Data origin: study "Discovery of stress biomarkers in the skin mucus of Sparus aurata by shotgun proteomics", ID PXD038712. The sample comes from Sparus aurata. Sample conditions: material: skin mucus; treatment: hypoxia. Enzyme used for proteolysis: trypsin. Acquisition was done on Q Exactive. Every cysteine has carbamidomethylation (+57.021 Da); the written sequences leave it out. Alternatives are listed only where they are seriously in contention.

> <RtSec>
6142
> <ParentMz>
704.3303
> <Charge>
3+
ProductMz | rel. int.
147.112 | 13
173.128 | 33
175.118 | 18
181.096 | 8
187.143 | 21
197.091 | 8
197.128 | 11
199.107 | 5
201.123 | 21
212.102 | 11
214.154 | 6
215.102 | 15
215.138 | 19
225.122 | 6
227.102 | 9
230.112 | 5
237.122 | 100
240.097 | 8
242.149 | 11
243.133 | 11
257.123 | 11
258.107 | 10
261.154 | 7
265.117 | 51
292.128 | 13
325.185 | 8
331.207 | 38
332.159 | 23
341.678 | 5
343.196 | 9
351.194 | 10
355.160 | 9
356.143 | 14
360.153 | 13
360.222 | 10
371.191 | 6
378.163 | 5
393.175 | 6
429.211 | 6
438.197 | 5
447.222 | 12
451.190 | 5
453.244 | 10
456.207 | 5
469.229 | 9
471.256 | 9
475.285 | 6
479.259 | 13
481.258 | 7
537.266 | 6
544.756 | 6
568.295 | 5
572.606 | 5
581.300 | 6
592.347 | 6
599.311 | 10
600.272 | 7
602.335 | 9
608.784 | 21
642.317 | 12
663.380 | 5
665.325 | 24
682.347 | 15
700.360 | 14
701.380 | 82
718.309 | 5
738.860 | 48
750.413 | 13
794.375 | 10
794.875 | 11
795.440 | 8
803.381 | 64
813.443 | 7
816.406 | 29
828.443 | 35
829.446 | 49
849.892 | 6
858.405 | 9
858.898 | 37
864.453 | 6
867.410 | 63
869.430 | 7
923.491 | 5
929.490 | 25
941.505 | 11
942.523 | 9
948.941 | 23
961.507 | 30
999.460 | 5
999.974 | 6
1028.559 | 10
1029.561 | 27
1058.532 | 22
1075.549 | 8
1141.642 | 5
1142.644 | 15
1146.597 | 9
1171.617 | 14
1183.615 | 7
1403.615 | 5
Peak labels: 175.118 -> y1, 331.207 -> y3, 602.335 -> y5, 544.756 -> y9^2, 608.784 -> y10^2, 665.325 -> y11^2, 738.860 -> y12^2, 803.381 -> y13^2, 867.410 -> y14^2, 948.941 -> y15^2, 999.460 -> y16^2, 215.102 -> b2, 378.163 -> b3, 429.211 -> y4-NH3, 600.272 -> y10-NH3^2, 794.375 -> y13-H2O^2, 794.875 -> y13-NH3^2, 858.405 -> y14-H2O^2, 858.898 -> y14-NH3^2, 197.091 -> b2-H2O, 360.153 -> b3-H2O, 393.175 -> int(TYQ)
ID: (+42.01)-ATYQEFIQQNEDRDGVR, 0.99
PTMs: acetylation on the N-terminus
Formula: C89H135N27O33
Theoretical neutral mass: 2109.9716 Da
Precursor mass error: -1.2 ppm
Backbone bonds with an ion: 11 of 16
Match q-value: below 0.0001
Protein: Protein transport protein SEC23 (SEC23B, A0A671TXD4)
Residues: 2-18
Protein's organism: Sparus aurata
Stretches of unproven order: Q9-D12, R13-D14, G15-V16
Apparently also in the isolation window: TLQQQTIQIEIDPEQTVK, 3+, precursor 704.71. Ions: 147.112 -> y1, 215.138 -> b2, 343.196 -> b3, 471.256 -> b4, 475.285 -> y4, 599.311 -> b5, 700.360 -> b6, 701.380 -> y6, 813.443 -> b7, 816.406 -> y7, 929.490 -> y8, 941.505 -> b8, 1058.532 -> y9, 1171.617 -> y10